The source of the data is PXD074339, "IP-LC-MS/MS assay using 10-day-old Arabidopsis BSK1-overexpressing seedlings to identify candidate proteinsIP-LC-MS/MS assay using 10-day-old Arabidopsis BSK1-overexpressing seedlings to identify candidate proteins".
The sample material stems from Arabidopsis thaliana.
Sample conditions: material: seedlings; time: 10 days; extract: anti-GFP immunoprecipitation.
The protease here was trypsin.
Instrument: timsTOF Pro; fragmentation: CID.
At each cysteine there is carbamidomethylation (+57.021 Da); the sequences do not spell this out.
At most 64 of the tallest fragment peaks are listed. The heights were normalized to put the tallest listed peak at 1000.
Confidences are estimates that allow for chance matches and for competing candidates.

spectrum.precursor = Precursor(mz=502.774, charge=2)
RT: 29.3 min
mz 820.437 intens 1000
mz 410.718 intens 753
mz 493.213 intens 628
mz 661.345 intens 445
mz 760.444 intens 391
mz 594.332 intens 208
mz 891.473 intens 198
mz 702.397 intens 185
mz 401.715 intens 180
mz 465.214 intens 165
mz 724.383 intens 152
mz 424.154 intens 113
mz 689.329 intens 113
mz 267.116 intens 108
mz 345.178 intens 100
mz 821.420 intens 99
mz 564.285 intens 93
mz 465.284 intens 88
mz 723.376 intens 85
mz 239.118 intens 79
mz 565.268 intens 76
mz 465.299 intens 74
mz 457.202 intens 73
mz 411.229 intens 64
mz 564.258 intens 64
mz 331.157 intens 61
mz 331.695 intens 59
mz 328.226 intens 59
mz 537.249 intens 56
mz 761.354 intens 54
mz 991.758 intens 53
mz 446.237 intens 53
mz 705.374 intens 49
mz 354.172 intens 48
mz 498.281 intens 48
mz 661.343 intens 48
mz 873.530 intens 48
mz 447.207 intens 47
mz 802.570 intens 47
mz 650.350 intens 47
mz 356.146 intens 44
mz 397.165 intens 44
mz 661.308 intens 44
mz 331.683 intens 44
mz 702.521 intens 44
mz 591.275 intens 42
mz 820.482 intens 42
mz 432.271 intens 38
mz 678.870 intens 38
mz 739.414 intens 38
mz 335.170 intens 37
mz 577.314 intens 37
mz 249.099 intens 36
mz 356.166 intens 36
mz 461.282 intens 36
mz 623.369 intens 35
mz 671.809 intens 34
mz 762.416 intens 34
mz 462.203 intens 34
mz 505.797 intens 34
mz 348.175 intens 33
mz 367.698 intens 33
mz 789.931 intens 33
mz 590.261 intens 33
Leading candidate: IAPEEHPVL
Chance of being right: 99%
Molecular formula: C46H73N11O14 | Calculated monoisotopic mass: 1003.5338 Da | Explained intensity: 48% | Cleavages seen: 6 of 8 | Cleavage: one end was not made by the enzyme
Assigned peaks:
y3: 328.23
y7-H2O 2+: 401.72
y7 2+: 410.72
b4: 411.23
y8 2+: 446.24
y4: 465.28
int. PEEH: 493.21
int. PEEHP: 590.26
y5: 594.33
int. PEEHPV: 689.33
y6: 723.38
y7: 820.44
y8: 891.47